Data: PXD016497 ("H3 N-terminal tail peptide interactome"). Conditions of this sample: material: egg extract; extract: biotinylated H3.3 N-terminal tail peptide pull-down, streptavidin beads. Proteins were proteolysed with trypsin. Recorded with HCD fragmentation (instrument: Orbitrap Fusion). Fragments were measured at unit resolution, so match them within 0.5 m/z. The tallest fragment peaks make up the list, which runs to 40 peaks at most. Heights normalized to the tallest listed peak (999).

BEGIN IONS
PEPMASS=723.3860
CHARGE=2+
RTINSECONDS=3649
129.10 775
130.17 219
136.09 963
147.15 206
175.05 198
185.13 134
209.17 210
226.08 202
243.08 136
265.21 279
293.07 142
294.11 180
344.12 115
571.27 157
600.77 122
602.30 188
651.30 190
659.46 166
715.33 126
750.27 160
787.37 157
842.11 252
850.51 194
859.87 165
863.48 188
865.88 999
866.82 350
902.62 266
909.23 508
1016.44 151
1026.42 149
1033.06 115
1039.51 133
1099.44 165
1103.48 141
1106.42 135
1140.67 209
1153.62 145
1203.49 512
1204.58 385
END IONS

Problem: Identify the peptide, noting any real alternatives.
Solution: KNPNELVEDLFK
Posterior probability: 99%

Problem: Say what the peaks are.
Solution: y1-H2O at 129.10 | y1 at 147.15 | b2-NH3 at 226.08 | b2 at 243.08 | y2 at 294.11 | y10²⁺ at 602.30 | y5 at 651.30 | y11²⁺ at 659.46 | y6 at 750.27 | y7 at 863.48 | b9 at 1039.51 | y9 at 1106.42 | y10 at 1203.49 | y10 M+1 at 1204.58

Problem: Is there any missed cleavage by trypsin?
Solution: 1, located after K1.

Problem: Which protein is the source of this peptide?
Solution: NSFL1 cofactor p47 (nsfl1c.L, Q7ZYT4), residues 113 to 124 (not unique: other genes encoding it, 1).